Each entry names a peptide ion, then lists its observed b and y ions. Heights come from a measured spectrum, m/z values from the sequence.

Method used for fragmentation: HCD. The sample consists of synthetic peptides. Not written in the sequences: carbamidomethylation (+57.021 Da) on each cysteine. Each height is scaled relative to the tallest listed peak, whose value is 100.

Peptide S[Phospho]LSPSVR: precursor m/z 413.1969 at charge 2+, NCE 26
175.119 8 <y1>; 229.640 11 <y4++>; 273.156 8 <y5++>; 274.187 2 <y2>; 281.090 21 <b2>; 361.219 16 <y3>; 368.122 13 <b3>; 458.272 100 <y4>
545.304 57 <y5>; 658.388 2 <y6>

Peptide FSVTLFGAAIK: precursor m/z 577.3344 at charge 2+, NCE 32
147.113 21 <y1>; 235.108 49 <b2>; 260.197 21 <y2>; 331.234 25 <y3>; 334.176 3 <b3>; 360.226 1 <y7++>; 402.271 7 <y4>; 435.224 11 <b4>
459.293 46 <y5>; 548.308 2 <b5>; 606.361 88 <y6>; 719.445 48 <y7>; 820.493 100 <y8>; 919.561 39 <y9>; 1006.593 24 <y10>

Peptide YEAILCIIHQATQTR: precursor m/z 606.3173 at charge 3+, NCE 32
175.119 4 <y1>; 276.167 3 <y2>; 293.113 80 <b2>; 364.150 41 <b3>; 404.225 6 <y3>; 421.217 21 <y7++>; 477.234 5 <b4>; 477.759 6 <y8++>
505.273 10 <y4>; 534.301 7 <y9++>; 576.310 29 <y5>; 614.317 46 <y10++>; 670.859 80 <y11++>; 704.369 41 <y6>; 727.401 30 <y12++>; 762.919 100 <y13++>
827.441 21 <y14++>; 841.427 71 <y7>; 954.512 46 <y8>; 1067.596 17 <y9>; 1227.626 17 <y10>; 1340.710 6 <y11>

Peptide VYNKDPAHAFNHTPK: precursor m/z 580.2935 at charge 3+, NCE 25
147.113 3 <y1>; 244.166 33 <y2>; 263.139 15 <b2>; 345.213 3 <y3>; 377.182 5 <b3>; 407.714 4 <y7++>; 463.230 18 <b8++>; 476.243 19 <y8++>
498.749 11 <b9++>; 505.277 4 <b4>; 511.762 2 <y9++>; 560.288 99 <y10++>; 572.283 4 <b10++>; 596.315 2 <y5>; 617.802 18 <y11++>; 620.304 48 <b5>
629.304 1 <b11++>; 681.849 20 <y12++>; 697.834 9 <b12++>; 717.357 2 <b6>; 738.871 100 <y13++>; 743.383 13 <y6>; 748.357 32 <b13++>; 788.394 9 <b7>
814.421 18 <y7>; 820.402 28 <y14++>; 925.453 1 <b8>; 951.480 2 <y8>; 1119.569 6 <y10>

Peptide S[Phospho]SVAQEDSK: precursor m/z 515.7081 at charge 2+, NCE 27
147.113 10 <y1>; 234.145 25 <y2>; 255.038 2 <b2>; 349.172 5 <y3>; 354.106 14 <b3>; 388.693 5 <y7++>; 478.214 12 <y4>; 606.273 20 <y5>
677.310 100 <y6>; 776.378 11 <y7>; 863.411 6 <y8>

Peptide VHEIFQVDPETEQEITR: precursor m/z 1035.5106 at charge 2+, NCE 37
175.119 6 <y1>; 237.135 56 <b2>; 276.167 2 <y2>; 366.177 79 <b3>; 389.251 4 <y3>; 479.261 12 <b4>; 518.293 2 <y4>; 626.330 5 <b5>
646.352 7 <y5>; 754.388 6 <b6>; 775.394 2 <y6>; 853.457 1 <b7>; 876.442 9 <y7>; 968.484 1 <b8>; 1005.485 1 <y8>; 1102.537 100 <y9>
1217.564 9 <y10>; 1316.633 6 <y11>; 1444.691 5 <y12>; 1591.760 8 <y13>; 1704.844 4 <y14>; 1833.886 3 <y15>

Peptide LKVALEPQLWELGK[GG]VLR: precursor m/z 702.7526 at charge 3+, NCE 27
175.119 17 <y1>; 242.186 39 <b2>; 288.203 12 <y2>; 341.255 15 <b3>; 343.719 6 <y5++>; 387.271 13 <y3>; 400.261 15 <y6++>; 412.292 17 <b4>
440.269 14 <b8++>; 464.782 5 <y7++>; 496.811 7 <b9++>; 525.376 12 <b5>; 557.822 26 <y8++>; 589.850 13 <b10++>; 614.364 6 <y9++>; 629.409 16 <y4>
654.419 30 <b6>; 686.431 96 <y5>; 726.920 100 <y11++>; 791.441 20 <y12++>; 799.515 69 <y6>; 847.983 17 <y13++>; 879.530 28 <b8>; 883.502 32 <y14++>
928.557 70 <y7>; 933.036 56 <y15++>; 992.614 48 <b9>; 1114.637 47 <y8>; 1178.693 13 <b10>; 1227.721 13 <y9>; 1307.736 9 <b11>; 1452.832 14 <y11>

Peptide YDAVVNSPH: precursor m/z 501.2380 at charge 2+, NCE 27
156.077 100 <y1>; 253.130 33 <y2>; 279.098 48 <b2>; 340.162 11 <y3>; 350.135 44 <b3>; 449.203 9 <b4>; 454.204 22 <y4>; 553.273 65 <y5>
652.341 26 <y6>; 723.378 42 <y7>; 838.405 20 <y8>

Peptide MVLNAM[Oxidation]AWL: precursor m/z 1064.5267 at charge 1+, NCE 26
231.116 10 <b2>; 318.181 15 <y2>; 344.200 10 <b3>; 389.218 6 <y3>; 458.243 14 <b4>; 529.280 44 <b5>; 536.254 28 <y4>; 607.291 15 <y5>
676.316 54 <b6>; 721.334 15 <y6>; 747.353 100 <b7>; 834.418 30 <y7>; 933.432 78 <b8>